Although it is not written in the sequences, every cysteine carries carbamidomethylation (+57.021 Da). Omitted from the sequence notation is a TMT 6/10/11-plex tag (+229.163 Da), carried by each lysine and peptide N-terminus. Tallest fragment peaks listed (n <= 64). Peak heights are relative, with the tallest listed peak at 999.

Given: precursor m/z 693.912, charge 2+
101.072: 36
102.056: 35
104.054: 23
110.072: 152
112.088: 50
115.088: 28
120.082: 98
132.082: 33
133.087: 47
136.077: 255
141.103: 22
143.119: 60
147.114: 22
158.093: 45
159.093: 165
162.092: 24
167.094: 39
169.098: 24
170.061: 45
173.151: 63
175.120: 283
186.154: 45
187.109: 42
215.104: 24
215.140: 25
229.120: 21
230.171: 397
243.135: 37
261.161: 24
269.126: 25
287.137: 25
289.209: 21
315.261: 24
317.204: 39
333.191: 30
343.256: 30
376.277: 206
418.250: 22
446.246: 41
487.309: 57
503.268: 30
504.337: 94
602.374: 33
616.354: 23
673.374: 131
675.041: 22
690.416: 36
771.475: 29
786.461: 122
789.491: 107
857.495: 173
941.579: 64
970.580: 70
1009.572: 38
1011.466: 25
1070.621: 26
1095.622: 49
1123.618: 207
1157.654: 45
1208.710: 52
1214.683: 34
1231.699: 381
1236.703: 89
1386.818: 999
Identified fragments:
175.120  y1 +R
771.475  y7
941.579  y9 +GL
1070.621  y10 +E
317.204  b1 +S
446.246  b2 +E
503.268  b3 +G
616.354  b4 +L
673.374  b5 +G
786.461  b6 +I
857.495  b7 +A
970.580  b8 +L
158.093  y1-NH3
287.137  y2-NH3
289.209  a1
418.250  a2
1386.818  precursor
102.056  imm E
112.088  imm R-NH3
230.171  whole tag
Peptide matches:
* SEGLGIALLER 99%
Modifications: only the fixed ones
Chemical formula: C58[13C]4H108N15[15N]O19
Intensity explained: 47%
Cleavages seen: 9 of 10
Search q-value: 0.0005
Source protein: 7-methyl-GTP pyrophosphatase (H16_A2573, Q0K8L5)
Protein positions: 158-168
Observed mass: 1385.809 Da
Order not shown by the fragments: L9-E10

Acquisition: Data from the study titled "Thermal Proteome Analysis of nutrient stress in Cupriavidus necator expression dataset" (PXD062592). The sample derives from Cupriavidus necator H16. Sample conditions: strain: H16; material: cells. Digested with trypsin. Spectrometer: Q Exactive. Note that fragments of known charge are reported as if singly charged.